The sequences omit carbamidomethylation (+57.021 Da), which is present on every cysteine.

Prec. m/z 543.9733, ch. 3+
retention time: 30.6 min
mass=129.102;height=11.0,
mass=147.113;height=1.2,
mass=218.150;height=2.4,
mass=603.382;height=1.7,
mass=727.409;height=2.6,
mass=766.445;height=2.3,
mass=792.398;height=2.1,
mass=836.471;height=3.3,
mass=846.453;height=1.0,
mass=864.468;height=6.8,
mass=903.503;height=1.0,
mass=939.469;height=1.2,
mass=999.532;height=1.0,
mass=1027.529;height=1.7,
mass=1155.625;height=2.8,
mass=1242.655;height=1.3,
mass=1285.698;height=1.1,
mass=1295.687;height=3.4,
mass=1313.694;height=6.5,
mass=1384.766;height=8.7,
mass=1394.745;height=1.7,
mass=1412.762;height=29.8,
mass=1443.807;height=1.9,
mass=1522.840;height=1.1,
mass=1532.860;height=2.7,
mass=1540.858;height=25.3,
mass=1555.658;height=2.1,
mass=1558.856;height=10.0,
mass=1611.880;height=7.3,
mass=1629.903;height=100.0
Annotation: 218.150 = y2+, 603.382 = y6+, 766.445 = y7+, 903.503 = y8+, 1532.860 = y14+, 727.409 = b7+, 864.468 = b8+, 1027.529 = b9+, 1155.625 = b10+, 1242.655 = b11+, 1313.694 = b12+, 1412.762 = b13+, 1540.858 = b14+, 846.453 = b8-H2O+, 1295.687 = b12-H2O+, 1394.745 = b13-H2O+, 1522.840 = b14-H2O+, 836.471 = a8+, 999.532 = a9+, 1285.698 = a12+, 1384.766 = a13+, 1629.903 = precursor+
Putative peptide: PSARTLTHYKSAVKA - 99%
Formula: C72H120N22O21; Monoisotopic mass: 1628.8998 Da; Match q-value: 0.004; Protein: Asparagine synthetase [glutamine-hydrolyzing] (ASNS, P08243); Location: 547-561; Order taken from the database: S2-T7

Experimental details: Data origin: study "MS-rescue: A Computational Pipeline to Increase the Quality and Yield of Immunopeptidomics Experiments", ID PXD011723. Origin (species): Homo sapiens. The peptides were analyzed without enzymatic digestion. Instrument | Orbitrap Fusion Lumos.